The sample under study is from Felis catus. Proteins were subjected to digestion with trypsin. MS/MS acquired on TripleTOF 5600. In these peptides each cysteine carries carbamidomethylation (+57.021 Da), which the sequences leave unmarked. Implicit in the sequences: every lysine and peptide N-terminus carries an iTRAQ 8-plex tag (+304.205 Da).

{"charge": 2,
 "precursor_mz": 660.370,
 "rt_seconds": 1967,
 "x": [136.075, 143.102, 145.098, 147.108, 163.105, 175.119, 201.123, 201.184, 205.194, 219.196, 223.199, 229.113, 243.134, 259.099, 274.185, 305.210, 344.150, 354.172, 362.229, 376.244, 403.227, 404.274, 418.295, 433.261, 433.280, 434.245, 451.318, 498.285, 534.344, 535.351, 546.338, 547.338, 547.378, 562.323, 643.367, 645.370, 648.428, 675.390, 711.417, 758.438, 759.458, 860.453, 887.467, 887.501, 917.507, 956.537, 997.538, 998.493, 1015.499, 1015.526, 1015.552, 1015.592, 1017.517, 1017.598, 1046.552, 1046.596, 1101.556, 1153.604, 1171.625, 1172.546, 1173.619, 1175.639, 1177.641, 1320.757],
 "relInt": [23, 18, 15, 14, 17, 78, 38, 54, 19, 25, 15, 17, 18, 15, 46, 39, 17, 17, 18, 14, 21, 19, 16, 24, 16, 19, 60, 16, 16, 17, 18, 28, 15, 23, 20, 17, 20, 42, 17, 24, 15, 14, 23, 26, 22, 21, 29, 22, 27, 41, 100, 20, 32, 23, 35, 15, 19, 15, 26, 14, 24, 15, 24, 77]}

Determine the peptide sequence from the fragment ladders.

Precursor m/z 660.370, charge 2+, neutral mass 1318.725 Da.

y series | from C-terminus | start H2O + H+ (19.018):
y1 175.119: +156.101 = R
y2 274.185: +99.066 = V
y3 403.227: +129.042 = E
y(n) 758.438: +355.211 = an open gap
y(n) 887.467: +129.029 = E
Taking the last y ion from MH+ leaves 432.27 = Q with the terminal +304.21

The b ladder begins at 1.007 (a proton) and is read from the N-terminus:
b1 433.261: +432.254 = Q with the terminal +304.21
b2 562.323: +129.062 = E
b3 675.390: +113.067 = L/I
b5 917.507: +242.117 = a gap (could be E + L/I, or N + Q, in either order)
b6 1046.552: +129.045 = E
Remainder from the last b ion to MH+ minus water: 255.17 = a gap (could be R + V, in either order)

From these steps alone: QEL(242.117 Da)EVR. L stands for leucine or isoleucine, which have the same mass.

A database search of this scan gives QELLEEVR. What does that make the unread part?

The gap of 242.117 is LE, calculated 242.127.
Total: 1318.740 Da calculated, 1318.725 Da from the precursor.

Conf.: 0.98
Labelled peaks: y1 at 175.119 | y2 at 274.185 | cleaved tag at 305.210 | y3 at 403.227 | b1 at 433.261 | b2 at 562.323 | b3 at 675.390 | y6 at 758.438 | y7 at 887.467 | b5 at 917.507 | b6 at 1046.552